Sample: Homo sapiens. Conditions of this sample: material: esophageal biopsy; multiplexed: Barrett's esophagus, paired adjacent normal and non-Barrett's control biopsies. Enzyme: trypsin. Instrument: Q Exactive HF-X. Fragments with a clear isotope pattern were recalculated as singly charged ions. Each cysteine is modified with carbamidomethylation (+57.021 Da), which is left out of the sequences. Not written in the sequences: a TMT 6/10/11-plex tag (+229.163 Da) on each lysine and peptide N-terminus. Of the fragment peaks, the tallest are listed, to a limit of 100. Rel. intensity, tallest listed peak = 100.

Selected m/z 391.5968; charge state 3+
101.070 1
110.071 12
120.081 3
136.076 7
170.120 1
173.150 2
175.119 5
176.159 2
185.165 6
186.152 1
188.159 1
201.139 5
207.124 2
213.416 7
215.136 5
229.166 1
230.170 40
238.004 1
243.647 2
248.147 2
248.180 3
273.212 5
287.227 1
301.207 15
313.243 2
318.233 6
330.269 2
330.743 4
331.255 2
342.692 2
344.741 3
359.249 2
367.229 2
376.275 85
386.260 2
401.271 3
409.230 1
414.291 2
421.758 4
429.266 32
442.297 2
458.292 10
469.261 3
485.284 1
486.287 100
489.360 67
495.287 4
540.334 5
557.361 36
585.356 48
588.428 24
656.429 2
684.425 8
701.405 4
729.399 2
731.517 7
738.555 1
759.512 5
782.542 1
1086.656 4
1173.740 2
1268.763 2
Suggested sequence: AQGVVLK, 0.99
Molecular formula: C48[13C]8H99N11[15N]2O13 | Mass error: -0.7 ppm | Explained intensity: 77% | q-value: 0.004 | Precursor neutral mass: 1171.769 Da
Assigned peaks:
101.070  imm(Q)
230.170  cleaved tag
273.212  a1
301.207  b1
359.249  y1-NH3
376.275  y1
401.271  a2
429.266  b2
458.292  a3
469.261  b3-NH3
486.287  b3
489.360  y2
557.361  a4
585.356  b4
588.428  y3
656.429  a5
684.425  b5